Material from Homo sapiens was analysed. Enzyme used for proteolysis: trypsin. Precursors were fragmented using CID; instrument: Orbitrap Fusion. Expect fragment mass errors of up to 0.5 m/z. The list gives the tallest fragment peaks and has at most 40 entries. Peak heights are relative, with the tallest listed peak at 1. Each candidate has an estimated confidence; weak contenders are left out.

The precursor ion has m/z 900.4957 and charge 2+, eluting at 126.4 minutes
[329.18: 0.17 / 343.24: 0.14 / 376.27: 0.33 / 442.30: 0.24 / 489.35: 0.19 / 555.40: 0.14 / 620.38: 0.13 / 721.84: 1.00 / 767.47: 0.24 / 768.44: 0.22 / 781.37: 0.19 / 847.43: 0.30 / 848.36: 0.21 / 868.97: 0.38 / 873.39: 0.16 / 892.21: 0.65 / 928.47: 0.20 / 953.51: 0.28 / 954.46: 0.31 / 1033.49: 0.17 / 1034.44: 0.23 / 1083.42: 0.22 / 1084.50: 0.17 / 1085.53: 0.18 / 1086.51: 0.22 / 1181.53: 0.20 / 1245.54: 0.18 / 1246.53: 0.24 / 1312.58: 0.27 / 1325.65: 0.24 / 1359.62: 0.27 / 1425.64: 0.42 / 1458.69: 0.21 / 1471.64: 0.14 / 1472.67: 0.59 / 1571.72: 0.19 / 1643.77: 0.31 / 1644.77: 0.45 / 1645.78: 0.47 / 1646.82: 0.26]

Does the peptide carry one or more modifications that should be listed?
Yes. Modification(s): a TMT 6/10/11-plex tag on the N-terminus and a TMT 6/10/11-plex tag on K11.

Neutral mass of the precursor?
(m/z − 1.00728) × 2 = 1798.977 Da.

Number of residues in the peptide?
Residues: 11.

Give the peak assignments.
{"y1 +K(tmt)": 376.27, "y2 +L": 489.35, "y3 +M": 620.38, "y4 +F": 767.47, "y6 +GE": 953.51, "y10": 1471.64, "b1 +(tmt)-V": 329.18, "b5": 847.43, "b7 +GE": 1033.49, "b5 13C": 848.36}

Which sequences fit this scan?
(tmt)-VFNQEGEFMLK(tmt) (confidence 99%)

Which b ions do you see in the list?
b1, b5 and b7.

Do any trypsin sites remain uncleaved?
There are none.

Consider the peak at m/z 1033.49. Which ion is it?
The peak at m/z 1033.49 is b7: the first 7 residues (VFNQEGE), charge 1+.